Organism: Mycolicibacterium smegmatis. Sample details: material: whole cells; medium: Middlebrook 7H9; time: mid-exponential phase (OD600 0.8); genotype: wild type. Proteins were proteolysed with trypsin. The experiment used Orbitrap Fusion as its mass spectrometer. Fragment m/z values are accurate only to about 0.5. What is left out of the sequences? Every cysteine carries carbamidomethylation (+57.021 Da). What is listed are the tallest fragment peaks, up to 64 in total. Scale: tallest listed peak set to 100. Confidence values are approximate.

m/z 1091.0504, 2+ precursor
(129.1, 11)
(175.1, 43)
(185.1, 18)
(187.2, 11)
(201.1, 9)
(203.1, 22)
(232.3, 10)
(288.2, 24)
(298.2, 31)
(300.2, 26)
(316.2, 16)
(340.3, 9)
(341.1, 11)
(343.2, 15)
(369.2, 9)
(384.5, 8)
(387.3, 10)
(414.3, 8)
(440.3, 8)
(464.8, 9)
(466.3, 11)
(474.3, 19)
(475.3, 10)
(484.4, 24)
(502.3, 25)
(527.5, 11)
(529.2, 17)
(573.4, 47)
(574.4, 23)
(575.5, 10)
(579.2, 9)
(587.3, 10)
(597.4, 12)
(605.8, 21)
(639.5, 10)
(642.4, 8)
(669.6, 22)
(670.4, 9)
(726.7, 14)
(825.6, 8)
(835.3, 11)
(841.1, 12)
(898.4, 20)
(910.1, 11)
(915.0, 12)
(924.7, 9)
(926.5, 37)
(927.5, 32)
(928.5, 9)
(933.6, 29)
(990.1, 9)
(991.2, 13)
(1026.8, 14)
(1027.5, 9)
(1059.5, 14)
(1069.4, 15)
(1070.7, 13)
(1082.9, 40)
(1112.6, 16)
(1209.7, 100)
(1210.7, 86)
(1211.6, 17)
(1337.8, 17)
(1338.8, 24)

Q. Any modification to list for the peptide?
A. No, nothing to report.

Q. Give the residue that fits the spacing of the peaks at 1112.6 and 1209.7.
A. The two peaks differ by 97.1; this matches proline (P), residue mass 97.1.

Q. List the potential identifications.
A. TTIADLNDKPADTHDVWLR
Confidence: very strong, 99%

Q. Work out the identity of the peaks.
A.
y1 or a2: 175.1
b2-H2O: 185.1
b2: 203.1
a3 or y2: 288.2
b3-H2O: 298.2
b3: 316.2
b4-H2O: 369.2
b4: 387.3
y3: 474.3
b5: 502.3
y4: 573.4
y4 M+1: 574.4
a6: 587.3
b6-H2O: 597.4
y11++: 669.6
y6: 825.6
y7: 926.5
y16++: 933.6
y17++: 990.1
prec-NH3++: 1082.9
y9: 1112.6
y10: 1209.7
y10 M+1: 1210.7
y11: 1337.8
b13-H2O: 1338.8

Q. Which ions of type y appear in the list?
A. y3, y4, y6, y7, y9, y10, y11, y16 and y17.